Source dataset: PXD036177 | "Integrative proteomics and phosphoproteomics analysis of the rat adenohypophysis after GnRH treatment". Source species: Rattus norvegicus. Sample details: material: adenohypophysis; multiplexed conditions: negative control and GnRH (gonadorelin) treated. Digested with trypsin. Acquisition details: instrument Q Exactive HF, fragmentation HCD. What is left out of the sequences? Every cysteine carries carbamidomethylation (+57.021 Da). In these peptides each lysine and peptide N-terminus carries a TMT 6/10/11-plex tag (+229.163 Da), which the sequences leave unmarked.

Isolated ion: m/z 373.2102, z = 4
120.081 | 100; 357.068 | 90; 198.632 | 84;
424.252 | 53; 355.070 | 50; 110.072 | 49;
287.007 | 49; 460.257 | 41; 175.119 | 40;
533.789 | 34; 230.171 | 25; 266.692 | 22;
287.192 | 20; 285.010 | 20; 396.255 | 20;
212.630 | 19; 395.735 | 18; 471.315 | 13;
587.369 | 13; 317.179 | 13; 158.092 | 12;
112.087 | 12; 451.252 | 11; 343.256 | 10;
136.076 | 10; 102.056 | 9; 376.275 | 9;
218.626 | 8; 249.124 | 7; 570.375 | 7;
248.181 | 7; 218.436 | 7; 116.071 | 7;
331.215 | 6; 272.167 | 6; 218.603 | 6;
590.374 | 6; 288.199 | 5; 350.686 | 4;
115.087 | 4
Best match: GHFEEEKR
Conf.: high, 99%
Chemical formula: C60[13C]8H106N16[15N]2O19; Monoisotopic mass: 1488.8091 Da; Mass error: +1.8 ppm; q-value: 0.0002; Source protein: Nuclear mitotic apparatus protein 1 (Numa1, F1LW91); Location: 453-460; Taxon: Rattus norvegicus; Observed mass: 1488.812 Da; Residues whose order the peaks leave open: none
Peak identities: imm(E) = 102.056, imm(H) = 110.072, imm(R-NH3) = 112.087, imm(F) = 120.081, y1-NH3 = 158.092, y1 = 175.119, b2++ = 212.630, intact tag = 230.171, y2++ = 266.692, b1 = 287.192, y3++ = 331.215, b4++ = 350.686, y4++ = 395.735, a2 = 396.255, b2 = 424.252, y5-H2O++ = 451.252, y5++ = 460.257, y6++ = 533.789